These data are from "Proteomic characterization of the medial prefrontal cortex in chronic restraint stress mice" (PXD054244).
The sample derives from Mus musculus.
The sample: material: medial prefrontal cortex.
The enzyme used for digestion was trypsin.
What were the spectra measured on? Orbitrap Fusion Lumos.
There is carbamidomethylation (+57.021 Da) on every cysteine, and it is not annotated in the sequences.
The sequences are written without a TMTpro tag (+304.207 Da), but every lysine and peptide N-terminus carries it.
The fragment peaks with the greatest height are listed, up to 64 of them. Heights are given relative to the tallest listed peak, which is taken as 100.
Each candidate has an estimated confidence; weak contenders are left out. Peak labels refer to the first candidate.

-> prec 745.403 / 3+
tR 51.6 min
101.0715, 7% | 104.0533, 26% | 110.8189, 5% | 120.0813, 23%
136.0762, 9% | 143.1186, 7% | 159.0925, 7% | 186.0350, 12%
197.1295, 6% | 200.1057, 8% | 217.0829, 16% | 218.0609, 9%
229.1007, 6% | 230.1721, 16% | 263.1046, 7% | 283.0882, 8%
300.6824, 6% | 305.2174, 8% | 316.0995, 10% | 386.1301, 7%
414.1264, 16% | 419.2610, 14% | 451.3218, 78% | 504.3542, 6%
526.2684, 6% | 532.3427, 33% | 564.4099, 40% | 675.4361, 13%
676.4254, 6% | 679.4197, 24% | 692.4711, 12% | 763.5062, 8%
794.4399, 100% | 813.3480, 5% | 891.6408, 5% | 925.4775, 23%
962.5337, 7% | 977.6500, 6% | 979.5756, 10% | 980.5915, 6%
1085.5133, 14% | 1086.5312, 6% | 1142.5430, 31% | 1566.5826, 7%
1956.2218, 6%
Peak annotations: {"immonium Q": 101.0715, "immonium M": 104.0533, "immonium F": 120.0813, "internal AQ": 200.1057, "internal SE": 217.0829, "internal CG": 218.0609, "internal FD": 263.1046, "intact tag": 305.2174, "b1": 419.2610, "y1": 451.3218, "a2": 504.3542, "b2": 532.3427, "y2": 564.4099, "y3-17": 675.4361, "b3": 679.4197, "y3": 692.4711, "y4": 763.5062, "b4": 794.4399, "b5": 925.4775, "y6-17": 962.5337, "y6": 979.5756, "b6": 1085.5133, "b7": 1142.5430}
Candidates:
1. NLFDMCGISEAQLK 99%
PTMs: only the fixed ones
Theoretical neutral mass: 2233.1732 Da
Share of listed intensity explained: 75%
Cleavages seen: 12 of 13
From protein: Actin nucleation-promoting factor WASL (Wasl, Q91YD9)
Location: 231-244
Species: Mus musculus
Order not shown by the fragments: S9-E10